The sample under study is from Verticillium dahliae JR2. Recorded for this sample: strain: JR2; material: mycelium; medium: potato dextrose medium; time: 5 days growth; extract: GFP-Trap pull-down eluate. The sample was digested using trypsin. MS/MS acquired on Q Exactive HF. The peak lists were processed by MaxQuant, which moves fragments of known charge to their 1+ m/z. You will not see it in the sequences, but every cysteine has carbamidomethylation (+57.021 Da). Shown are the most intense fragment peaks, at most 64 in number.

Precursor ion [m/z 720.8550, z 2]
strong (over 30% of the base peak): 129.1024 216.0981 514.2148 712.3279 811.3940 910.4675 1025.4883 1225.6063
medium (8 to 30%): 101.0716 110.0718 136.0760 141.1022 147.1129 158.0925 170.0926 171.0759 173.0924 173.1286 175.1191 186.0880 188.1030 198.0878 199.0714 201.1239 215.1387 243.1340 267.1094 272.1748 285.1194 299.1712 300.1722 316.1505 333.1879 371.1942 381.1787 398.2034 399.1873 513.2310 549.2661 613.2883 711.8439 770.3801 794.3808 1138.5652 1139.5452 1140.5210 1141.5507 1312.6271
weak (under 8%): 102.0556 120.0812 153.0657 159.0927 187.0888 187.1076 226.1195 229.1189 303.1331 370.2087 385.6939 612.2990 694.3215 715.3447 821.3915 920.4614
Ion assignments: 175.1191: y1 | 333.1879: y3 | 549.2661: y5 | 712.3279: y6 | 811.3940: y7 | 910.4675: y8 | 1025.4883: y9 | 1138.5652: y10 | 1225.6063: y11 | 1312.6271: y12 | 216.0981: b2 | 303.1331: b3 | 158.0925: y1-NH3 | 694.3215: y6-H2O | 198.0878: b2-H2O | 199.0714: b2-NH3 | 285.1194: b3-H2O | 398.2034: b4-H2O | 399.1873: b4-NH3 | 513.2310: b5-H2O | 514.2148: b5-NH3 | 612.2990: b6-H2O | 613.2883: b6-NH3 | 101.0716: a1 | 188.1030: a2 | 711.8439: precursor-H2O²⁺ | 173.1286: int SL-CO | 201.1239: int SL | 229.1189: int LD | 316.1505: int SLD | 102.0556: immonium E | 136.0760: immonium Y
Candidate peptides:
* QSSLDVVYSETGR	0.99
Molecular formula: C60H97N17O24
Share of listed intensity explained: 67%
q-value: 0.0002
Precursor neutral mass: 1439.695 Da
Order not fixed by the main ion series: S9-E10, T11-G12